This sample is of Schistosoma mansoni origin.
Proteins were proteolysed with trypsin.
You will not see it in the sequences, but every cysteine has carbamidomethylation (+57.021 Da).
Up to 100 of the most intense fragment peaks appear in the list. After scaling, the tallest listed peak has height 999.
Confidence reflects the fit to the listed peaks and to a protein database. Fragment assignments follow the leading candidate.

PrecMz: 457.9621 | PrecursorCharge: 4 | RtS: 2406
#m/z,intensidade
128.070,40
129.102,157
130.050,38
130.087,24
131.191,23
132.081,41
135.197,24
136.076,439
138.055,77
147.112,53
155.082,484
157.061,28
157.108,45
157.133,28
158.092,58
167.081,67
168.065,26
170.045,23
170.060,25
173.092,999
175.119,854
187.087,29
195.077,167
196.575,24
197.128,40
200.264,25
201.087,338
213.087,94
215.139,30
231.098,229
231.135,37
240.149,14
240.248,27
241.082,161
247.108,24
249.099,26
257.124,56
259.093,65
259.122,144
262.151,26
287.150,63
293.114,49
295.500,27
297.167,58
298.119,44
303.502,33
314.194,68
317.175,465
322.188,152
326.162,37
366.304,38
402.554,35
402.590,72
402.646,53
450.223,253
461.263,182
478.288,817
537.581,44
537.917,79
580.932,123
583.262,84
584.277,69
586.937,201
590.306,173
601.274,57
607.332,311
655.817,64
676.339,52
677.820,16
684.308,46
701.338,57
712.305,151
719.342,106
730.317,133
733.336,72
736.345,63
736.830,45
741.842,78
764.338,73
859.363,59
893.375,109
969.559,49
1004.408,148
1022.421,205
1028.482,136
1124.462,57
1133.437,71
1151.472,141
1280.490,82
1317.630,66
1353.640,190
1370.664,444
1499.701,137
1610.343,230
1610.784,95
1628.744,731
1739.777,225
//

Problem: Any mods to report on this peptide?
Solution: No reportable modification.

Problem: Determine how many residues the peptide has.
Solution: 13 residues long.

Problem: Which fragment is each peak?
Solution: 175.119 y1 | 478.288 y3 | 607.332 y4 | 450.223 y6^2+ | 1028.482 y7 | 1370.664 y9 | 1499.701 y10 | 1628.744 y11 | 201.087 b2 | 157.108 y1-H2O | 158.092 y1-NH3 | 314.194 y2-NH3 | 461.263 y3-NH3 | 231.135 y3-NH3^2+ | 590.306 y4-NH3 | 719.342 y5-NH3 | 584.277 y8-NH3^2+ | 1353.640 y9-NH3 | 741.842 y10-NH3^2+ | 1739.777 y12-H2O | 173.092 a2 | 231.098 internal EE-CO | 241.082 internal EE-H2O | 259.093 internal EE | 293.114 internal EY | 601.274 internal EEWR | 136.076 imm Y

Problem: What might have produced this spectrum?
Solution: AEEEWREYEEFRR (prob. 99%)

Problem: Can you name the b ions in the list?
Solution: b2.